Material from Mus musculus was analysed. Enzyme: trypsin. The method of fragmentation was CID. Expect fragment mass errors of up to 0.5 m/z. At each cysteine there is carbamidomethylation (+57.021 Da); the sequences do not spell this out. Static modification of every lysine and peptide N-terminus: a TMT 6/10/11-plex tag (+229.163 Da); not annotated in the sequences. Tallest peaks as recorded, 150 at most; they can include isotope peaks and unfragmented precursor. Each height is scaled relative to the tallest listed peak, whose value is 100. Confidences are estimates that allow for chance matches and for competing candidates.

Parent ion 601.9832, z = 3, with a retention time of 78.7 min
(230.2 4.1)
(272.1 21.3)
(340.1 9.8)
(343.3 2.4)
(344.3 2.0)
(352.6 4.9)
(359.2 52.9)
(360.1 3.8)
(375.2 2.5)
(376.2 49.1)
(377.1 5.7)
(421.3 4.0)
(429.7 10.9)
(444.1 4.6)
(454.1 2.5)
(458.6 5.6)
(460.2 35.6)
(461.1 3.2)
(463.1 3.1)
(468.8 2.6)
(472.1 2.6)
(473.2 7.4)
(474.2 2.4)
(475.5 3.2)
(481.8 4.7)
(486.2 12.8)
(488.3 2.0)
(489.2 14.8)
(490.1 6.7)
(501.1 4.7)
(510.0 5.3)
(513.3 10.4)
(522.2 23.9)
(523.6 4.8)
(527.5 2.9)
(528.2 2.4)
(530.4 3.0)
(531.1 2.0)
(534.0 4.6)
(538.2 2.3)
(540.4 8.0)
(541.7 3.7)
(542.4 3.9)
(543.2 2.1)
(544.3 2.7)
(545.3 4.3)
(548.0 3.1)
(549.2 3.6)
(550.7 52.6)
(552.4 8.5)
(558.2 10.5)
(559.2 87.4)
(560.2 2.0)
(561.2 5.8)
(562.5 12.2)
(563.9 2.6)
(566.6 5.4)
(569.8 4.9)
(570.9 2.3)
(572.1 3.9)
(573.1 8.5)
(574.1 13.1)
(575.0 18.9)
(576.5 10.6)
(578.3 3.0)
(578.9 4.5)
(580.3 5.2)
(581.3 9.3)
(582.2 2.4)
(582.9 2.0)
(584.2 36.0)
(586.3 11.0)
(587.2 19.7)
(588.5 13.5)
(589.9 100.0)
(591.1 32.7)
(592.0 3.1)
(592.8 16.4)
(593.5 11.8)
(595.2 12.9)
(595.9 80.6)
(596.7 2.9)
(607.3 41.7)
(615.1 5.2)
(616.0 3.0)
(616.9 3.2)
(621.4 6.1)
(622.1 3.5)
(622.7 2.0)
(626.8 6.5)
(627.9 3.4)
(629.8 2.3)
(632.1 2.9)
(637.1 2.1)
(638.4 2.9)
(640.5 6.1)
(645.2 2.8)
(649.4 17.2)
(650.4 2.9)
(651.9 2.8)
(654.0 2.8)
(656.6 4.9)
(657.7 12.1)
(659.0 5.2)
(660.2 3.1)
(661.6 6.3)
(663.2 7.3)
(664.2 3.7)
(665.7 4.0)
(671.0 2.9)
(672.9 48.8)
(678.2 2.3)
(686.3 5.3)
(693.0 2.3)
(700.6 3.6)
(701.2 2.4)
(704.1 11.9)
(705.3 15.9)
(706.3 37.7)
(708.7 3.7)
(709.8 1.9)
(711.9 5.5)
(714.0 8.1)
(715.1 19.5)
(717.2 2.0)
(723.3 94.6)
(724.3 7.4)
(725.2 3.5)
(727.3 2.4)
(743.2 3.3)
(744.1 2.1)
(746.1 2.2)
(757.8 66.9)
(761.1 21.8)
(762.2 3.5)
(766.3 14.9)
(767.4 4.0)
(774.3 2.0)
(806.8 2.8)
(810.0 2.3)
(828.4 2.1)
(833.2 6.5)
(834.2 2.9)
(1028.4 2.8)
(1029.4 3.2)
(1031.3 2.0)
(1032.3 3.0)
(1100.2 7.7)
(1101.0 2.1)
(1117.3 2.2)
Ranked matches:
#1 ISDDTPLEIMTSPR 99%
PTMs: only the fixed ones; Calculated monoisotopic mass: 1802.9287 Da; Error: -0.5 ppm; Bonds covered: 7 of 13; Organism: Mus musculus; Neutral mass: 1802.928 Da
Peaks accounted for:
y2 272.1
y3 359.2
y3 13C 360.1
y4 460.2
y4 13C 461.1
b7 2+ 486.2
y9-H2O 2+ 513.3
y9 2+ 522.2
b8 2+ 550.7
y10 2+ or y5-H2O 573.1
y5-NH3 574.1
precursor-H2O 3+ 595.9
b9 2+ 607.3
b10 2+ 672.9
y6 704.1
b11 2+ 723.3
b12-H2O 2+ 757.8
b5 761.1
b5 13C 762.2